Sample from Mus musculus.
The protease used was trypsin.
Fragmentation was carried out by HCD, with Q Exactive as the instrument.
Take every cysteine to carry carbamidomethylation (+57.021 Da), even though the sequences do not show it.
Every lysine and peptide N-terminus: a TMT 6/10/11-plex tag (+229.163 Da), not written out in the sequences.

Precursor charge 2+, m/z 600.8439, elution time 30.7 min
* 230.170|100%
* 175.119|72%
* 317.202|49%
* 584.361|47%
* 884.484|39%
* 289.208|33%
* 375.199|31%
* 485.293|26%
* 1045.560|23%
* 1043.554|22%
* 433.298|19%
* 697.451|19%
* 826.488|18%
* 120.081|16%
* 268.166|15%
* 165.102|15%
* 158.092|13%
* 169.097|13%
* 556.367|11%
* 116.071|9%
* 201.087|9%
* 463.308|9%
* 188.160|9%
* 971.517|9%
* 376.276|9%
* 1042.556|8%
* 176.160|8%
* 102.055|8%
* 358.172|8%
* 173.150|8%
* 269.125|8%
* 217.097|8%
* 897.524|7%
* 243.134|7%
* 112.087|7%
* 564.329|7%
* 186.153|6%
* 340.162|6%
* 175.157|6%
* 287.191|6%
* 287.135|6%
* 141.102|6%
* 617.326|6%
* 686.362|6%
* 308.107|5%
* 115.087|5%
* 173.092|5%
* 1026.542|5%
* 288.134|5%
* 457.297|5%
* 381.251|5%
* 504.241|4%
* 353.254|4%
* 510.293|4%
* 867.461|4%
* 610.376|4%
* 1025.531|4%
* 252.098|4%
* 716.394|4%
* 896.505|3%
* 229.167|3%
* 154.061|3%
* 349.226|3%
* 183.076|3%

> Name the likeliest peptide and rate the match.
SPAVLEAER
How sure: high
Alternatives: none found

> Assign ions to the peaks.
102.06,E immonium
112.09,R-NH3 immonium
141.10,PA-CO internal
158.09,y1-NH3
169.10,PA internal
173.09,EA-CO internal
175.12,y1
183.08,EA-H2O internal
201.09,EA internal
230.17,cleaved tag
243.13,LE internal
268.17,PAV internal
287.14,y2-NH3
289.21,a1
317.20,b1
358.17,y3-NH3
375.20,y3
381.25,PAVL internal
457.30,a3
485.29,b3
504.24,y4
510.29,PAVLE internal
556.37,a4
584.36,b4
617.33,y5
697.45,b5
716.39,y6
826.49,b6
867.46,y8-NH3
884.48,y8
897.52,b7

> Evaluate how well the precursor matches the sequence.
m/z (calc) = 600.8429; error = +1.6 ppm.

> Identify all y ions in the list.
y1, y3, y4, y5, y6 and y8.

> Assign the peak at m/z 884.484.
For m/z 884.484, the assignment is y8: the last 8 residues (PAVLEAER), charge 1+.